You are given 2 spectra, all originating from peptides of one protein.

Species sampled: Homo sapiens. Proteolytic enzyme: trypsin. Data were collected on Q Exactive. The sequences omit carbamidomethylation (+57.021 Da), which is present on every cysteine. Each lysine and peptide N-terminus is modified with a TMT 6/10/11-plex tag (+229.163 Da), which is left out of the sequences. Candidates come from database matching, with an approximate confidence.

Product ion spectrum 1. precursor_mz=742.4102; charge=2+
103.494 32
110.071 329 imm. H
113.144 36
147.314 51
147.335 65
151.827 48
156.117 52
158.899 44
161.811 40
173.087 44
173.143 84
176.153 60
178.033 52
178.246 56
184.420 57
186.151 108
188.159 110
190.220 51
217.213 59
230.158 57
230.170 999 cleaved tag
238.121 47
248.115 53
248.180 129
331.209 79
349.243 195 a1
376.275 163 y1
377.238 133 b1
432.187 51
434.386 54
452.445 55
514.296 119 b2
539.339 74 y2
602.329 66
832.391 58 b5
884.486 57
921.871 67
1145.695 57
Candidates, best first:
* FHSACLYK (95%)

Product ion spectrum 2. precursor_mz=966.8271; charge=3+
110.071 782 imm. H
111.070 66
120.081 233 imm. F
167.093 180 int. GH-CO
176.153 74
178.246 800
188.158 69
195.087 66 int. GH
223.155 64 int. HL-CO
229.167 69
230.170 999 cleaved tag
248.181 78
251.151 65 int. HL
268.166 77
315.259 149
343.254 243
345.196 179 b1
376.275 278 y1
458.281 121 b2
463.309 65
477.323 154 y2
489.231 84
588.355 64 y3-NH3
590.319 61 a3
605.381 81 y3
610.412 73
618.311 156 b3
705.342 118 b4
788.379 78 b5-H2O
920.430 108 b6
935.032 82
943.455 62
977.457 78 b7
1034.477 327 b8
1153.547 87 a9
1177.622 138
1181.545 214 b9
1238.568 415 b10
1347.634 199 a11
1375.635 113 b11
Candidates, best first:
* DLCSTNGGFGHLAIFNSCLQTK (99%)

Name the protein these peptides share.
E3 ubiquitin-protein ligase listerin (LTN1, O94822).